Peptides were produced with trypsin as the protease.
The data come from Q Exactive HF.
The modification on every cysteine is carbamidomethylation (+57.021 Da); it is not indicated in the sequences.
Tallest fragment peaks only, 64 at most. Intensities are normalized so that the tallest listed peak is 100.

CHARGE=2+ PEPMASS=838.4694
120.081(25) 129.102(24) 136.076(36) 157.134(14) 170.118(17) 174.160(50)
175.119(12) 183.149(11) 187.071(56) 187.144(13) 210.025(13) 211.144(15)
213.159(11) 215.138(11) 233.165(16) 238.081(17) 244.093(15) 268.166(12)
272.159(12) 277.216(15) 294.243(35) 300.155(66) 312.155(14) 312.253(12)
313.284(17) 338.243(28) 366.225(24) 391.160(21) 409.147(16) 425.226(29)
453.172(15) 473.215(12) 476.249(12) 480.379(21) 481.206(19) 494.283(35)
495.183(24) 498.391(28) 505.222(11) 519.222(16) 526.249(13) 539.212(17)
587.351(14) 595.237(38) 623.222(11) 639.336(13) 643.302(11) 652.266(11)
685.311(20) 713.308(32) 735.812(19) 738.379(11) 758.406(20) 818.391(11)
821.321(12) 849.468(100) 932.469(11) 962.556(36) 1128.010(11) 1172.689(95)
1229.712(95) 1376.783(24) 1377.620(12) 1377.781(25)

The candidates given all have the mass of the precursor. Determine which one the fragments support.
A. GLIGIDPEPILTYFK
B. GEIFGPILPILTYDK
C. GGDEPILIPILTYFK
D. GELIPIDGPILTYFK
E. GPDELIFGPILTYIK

Answer: B, GEIFGPILPILTYDK. b and y ion matches: 0 for A, 9 for B, 0 for C, 3 for D and 0 for E.

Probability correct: 99%
Peak labels: immonium F 120.081, y1-H2O 129.102, immonium Y 136.076, b2 187.071, int(GPI) 268.166, a3 272.159, b3 300.155, y4 526.249, y5 639.336, y7 849.468, y8 962.556, y10 1172.689, y11 1229.712, y12 1376.783, y12+i 1377.781